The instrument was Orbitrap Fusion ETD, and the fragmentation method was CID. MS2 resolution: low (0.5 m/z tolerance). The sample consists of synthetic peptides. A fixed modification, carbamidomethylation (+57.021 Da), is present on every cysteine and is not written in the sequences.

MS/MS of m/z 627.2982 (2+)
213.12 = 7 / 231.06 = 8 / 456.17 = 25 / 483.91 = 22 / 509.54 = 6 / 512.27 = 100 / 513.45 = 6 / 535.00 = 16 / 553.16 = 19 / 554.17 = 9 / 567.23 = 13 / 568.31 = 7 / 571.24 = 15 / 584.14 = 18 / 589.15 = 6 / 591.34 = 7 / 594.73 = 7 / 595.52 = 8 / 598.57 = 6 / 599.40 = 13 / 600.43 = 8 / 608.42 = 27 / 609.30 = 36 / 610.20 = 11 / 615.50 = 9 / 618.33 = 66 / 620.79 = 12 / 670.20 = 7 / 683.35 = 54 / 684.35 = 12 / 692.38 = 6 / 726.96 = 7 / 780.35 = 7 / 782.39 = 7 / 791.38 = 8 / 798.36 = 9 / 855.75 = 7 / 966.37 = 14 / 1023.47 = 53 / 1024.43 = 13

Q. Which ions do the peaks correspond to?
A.
231.06	b(2)
456.17	y(4)
483.91	y(9)^2
512.27	y(10)^2
553.16	b(6)-H2O
554.17	b(6)-H2O 13C
567.23	y(5)-NH3
571.24	b(6)
584.14	y(5)
618.33	precursor-H2O^2
670.20	b(7)
683.35	y(6)
684.35	y(6) 13C
780.35	b(8)-H2O
782.39	y(7)
798.36	b(8)
966.37	y(9)
1023.47	y(10)

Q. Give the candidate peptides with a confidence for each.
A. {"TEGPSVVQGWGH": 0.99}